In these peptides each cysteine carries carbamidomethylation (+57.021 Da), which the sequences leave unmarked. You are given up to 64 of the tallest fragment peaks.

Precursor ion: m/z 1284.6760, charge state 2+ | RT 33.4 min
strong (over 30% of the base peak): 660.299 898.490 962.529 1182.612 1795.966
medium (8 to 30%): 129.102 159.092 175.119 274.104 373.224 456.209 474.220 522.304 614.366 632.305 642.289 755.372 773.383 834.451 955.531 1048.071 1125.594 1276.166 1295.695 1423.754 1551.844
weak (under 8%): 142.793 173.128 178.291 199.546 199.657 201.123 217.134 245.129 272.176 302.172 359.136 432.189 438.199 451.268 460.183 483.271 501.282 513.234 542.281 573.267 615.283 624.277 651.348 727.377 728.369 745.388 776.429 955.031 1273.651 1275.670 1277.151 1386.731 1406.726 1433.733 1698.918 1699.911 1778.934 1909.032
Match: SLTGDWIPFKQLGYPTLEAYLR - 99%
Modifications: none | Monoisotopic mass: 2567.3424 Da | Explained intensity: 86% | Bond coverage: 16 of 21 | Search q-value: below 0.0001 | Protein match: Tudor domain-containing protein 7 (Tdrd7, Q8K1H1) | Organism: Mus musculus | Measured neutral mass: 2567.337 Da | Residues the ladder does not order: S1-L2, G4-D5, P15-L17, Y20-L21
Assignments:
175.119 y1 +R
451.268 y3 +YL
522.304 y4 +A
651.348 y5 +E
962.529 y8 +PTL
1125.594 y9 +Y
1182.612 y10 +G
1295.695 y11 +L
1423.754 y12 +Q
1551.844 y13 +K
776.429 y13(2+)
1698.918 y14 +F
1795.966 y15 +P
898.490 y15(2+)
955.031 y16(2+) +I
1048.071 y17(2+) +W
201.123 b2 +SL
302.172 b3 +T
474.220 b5 +GD
660.299 b6 +W
773.383 b7 +I
1273.651 b11
1386.731 b12 +L
1406.726 y12-NH3
1778.934 y15-NH3
456.209 b5-H2O
642.289 b6-H2O
755.372 b7-H2O
173.128 a2
632.305 a6
745.388 a7
1275.670 precursor-H2O(2+)
1276.166 precursor-NH3(2+)
217.134 internal-PF-CO
245.129 internal-PF
274.104 internal-TGD
359.136 internal-GDW
373.224 internal-PFK
460.183 internal-TGDW
501.282 internal-PFKQ
614.366 internal-PFKQL
159.092 immonium W
955.531 y16(2+) iso1
1699.911 y14 iso1

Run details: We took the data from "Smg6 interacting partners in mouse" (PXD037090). The biological source of the sample is Mus musculus. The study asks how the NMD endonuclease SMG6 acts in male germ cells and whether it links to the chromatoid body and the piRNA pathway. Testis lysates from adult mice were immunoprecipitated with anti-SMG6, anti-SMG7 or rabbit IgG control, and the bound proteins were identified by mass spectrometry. Recorded for this sample: material: chromatoid body from testis; genotype: control (Smg6 floxed, Ngn3-Cre negative); extract: DDX4 immunoprecipitation (chromatoid body isolation). The proteins underwent trypsin digestion. The instrument was LTQ Orbitrap Elite, and the fragmentation method was HCD.